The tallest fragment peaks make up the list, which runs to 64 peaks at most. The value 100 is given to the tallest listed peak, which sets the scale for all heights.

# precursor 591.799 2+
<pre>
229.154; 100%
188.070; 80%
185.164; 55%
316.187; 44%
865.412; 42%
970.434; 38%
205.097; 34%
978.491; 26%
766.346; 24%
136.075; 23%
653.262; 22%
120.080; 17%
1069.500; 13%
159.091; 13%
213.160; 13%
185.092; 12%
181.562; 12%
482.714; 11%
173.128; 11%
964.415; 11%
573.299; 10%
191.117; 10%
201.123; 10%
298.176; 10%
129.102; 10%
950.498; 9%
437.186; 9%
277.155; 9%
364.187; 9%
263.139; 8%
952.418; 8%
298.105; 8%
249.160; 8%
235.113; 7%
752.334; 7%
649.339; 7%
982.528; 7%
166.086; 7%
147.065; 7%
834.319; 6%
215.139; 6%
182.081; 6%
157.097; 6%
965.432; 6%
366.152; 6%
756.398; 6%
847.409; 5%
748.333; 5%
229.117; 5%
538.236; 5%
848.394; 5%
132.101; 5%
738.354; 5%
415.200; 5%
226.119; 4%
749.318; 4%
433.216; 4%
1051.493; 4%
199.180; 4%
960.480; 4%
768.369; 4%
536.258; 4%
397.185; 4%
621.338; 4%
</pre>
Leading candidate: IVGNGHATDLW - very high, 99%
Modifications: none; Molecular formula: C53H79N15O16; Monoisotopic mass: 1181.5829 Da; Share of listed intensity explained: 32%; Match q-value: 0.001; Source protein: Peripheral myelin protein 22 (PMP22, Q01453); Location: 29-39; Organism: Homo sapiens; Neutral mass: 1181.583 Da; Order not shown by the fragments: G3-A7, T8-D9
Peak identities:
mz,ion
205.097,y1
970.434,y9
1069.500,y10
213.160,b2
649.339,b7
865.412,b9
978.491,b10
415.200,y3-H2O
952.418,y9-H2O
1051.493,y10-H2O
847.409,b9-H2O
848.394,b9-NH3
960.480,b10-H2O
185.164,a2
950.498,a10
366.152,internal GNGH
159.091,imm(W)

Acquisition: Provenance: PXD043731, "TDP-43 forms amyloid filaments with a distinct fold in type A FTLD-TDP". The biological source of the sample is Homo sapiens. Cleaved with chymotrypsin. For these measurements the instrument was Orbitrap Eclipse and fragmentation was done by HCD.